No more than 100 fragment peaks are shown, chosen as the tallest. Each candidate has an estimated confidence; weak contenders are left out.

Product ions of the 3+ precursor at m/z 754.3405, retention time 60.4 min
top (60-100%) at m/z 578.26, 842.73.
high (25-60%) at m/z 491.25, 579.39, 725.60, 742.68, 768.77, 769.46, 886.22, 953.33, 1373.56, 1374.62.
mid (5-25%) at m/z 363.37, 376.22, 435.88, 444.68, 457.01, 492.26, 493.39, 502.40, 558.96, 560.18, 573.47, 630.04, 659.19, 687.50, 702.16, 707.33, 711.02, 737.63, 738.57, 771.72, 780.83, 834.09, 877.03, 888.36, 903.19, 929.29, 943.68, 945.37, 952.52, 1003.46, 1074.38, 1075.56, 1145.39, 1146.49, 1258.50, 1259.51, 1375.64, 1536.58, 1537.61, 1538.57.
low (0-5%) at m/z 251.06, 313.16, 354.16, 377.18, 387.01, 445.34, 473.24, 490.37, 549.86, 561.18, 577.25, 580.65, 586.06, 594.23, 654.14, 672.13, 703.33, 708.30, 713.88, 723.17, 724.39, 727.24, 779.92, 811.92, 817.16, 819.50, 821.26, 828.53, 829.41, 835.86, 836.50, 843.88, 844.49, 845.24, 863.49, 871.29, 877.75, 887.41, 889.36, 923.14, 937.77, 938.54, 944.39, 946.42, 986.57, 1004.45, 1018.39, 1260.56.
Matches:
1) AEGEWEDQEALDYFSDK(tmt): near certain, 99%
Chemical formula: C97[13C]4H142N21[15N]O37 | Error: -0.6 ppm | Backbone bonds with an ion: 10 of 16 | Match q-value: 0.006 | From protein: Bcl-2-associated transcription factor 1 (BCLAF1, Q9NYF8) | Position in protein: 371-387 | Taxon: Homo sapiens
Marked peaks: 376.22 (y1) | 377.18 (y1+i) | 444.68 (y5^2) | 491.25 (y2) | 492.26 (y2+i) | 573.47 (b10^2) | 578.26 (y3) | 579.39 (y3+i) | 594.23 (y8^2) | 630.04 (b11^2) | 687.50 (b12^2) | 702.16 (b6) | 703.33 (b6+i) | 707.33 (y4-18) | 725.60 (y4) | 768.77 (b13^2) | 842.73 (b14^2) | 877.03 (b15-18^2) | 886.22 (b15^2) | 888.36 (y5) | 889.36 (y5+i) | 943.68 (b16^2) | 945.37 (b8) | 1003.46 (y6) | 1004.45 (y6+i) | 1074.38 (b9) | 1145.39 (b10) | 1146.49 (b10+i) | 1258.50 (b11) | 1259.51 (b11+i) | 1373.56 (b12) | 1374.62 (b12+i) | 1536.58 (b13)

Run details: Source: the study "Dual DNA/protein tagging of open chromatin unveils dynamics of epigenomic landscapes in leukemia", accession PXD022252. The analysed material came from Homo sapiens. Proteolysis: trypsin. Mass spectrometer LTQ Orbitrap, fragmentation CID. Fragments were measured at unit resolution, so match them within 0.5 m/z.